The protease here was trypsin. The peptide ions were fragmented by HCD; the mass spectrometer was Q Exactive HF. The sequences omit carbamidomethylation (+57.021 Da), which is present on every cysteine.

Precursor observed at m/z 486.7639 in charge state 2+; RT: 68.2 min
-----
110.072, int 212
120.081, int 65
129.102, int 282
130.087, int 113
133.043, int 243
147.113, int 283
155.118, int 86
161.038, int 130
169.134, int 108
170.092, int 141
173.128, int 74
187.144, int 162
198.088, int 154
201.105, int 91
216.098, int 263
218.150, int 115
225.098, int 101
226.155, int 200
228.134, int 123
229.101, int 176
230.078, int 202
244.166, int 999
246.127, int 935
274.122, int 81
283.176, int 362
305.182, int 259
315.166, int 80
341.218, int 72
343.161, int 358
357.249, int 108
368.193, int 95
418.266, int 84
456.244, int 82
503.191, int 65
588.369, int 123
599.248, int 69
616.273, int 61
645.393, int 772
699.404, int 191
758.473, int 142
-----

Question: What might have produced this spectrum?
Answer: CIDNLLPK (confidence 99%)

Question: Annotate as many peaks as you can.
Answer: {"129.102": "y1-H2O", "130.087": "y1-NH3", "133.043": "a1", "147.113": "y1", "226.155": "y2-H2O", "244.166": "y2", "246.127": "a2", "274.122": "b2", "341.218": "int. NLL", "343.161": "int. IDN", "357.249": "y3", "456.244": "int. IDNL", "503.191": "b4", "599.248": "b5-NH3", "616.273": "b5", "699.404": "y6"}
Looks chimeric with: GGTLGGLLSAK, 2+, precursor 487.29. Ions: b3 216.098, y2 218.150, y3 305.182, y4 418.266, y6 588.369, y7 645.393, y8 758.473